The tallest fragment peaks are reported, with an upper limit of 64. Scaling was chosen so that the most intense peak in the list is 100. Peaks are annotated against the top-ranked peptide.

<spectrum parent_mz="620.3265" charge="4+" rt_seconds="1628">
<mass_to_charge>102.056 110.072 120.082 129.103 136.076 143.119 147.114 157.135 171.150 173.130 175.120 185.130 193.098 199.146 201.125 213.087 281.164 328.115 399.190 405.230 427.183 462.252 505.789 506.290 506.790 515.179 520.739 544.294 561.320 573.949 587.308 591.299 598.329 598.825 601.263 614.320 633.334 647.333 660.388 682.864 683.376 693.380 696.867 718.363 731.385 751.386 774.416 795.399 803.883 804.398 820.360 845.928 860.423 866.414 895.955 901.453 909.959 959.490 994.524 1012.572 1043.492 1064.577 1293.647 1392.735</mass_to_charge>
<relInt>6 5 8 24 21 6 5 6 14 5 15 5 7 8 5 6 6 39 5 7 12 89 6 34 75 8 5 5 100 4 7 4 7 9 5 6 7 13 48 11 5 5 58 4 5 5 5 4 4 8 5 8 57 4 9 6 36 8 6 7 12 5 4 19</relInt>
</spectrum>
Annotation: 175.120 y1, 405.230 y3, 462.252 y4, 561.320 y5, 281.164 y5(2+), 660.388 y6, 751.386 b6, 866.414 b7, 1293.647 b11, 647.333 b11(2+), 1392.735 b12, 696.867 b12(2+), 860.423 b15(2+), 573.949 b15(3+), 909.959 b16(2+), 959.490 b17(2+), 544.294 y5-17, 171.150 internal VV-28, 199.146 internal VV, 213.087 internal PD, 328.115 internal PDD, 427.183 internal VPDD, 102.056 imm(E), 136.076 imm(Y)
Interpretation: KAKEYMDKGELVPDDVVVGMVR
Conf.: good
Elemental formula: C108H180N28O34S2
Calculated monoisotopic mass: 2477.2658 Da
Mass error: +4.5 ppm
Intensity explained: 62%
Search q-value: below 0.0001
Observed mass: 2477.277 Da

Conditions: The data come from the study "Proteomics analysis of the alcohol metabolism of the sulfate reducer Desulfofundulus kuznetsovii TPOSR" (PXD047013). In terms of species, the sample is from Desulfofundulus sp. TPOSR. The sample: strain: TPOSR (DSM 110707); genome: GCF_011393055.1; material: cells; treatment: lactate (20 mM) as electron donor; time: mid-exponential phase. enzyme=trypsin. Data were collected with HCD fragmentation on Orbitrap Exploris 480.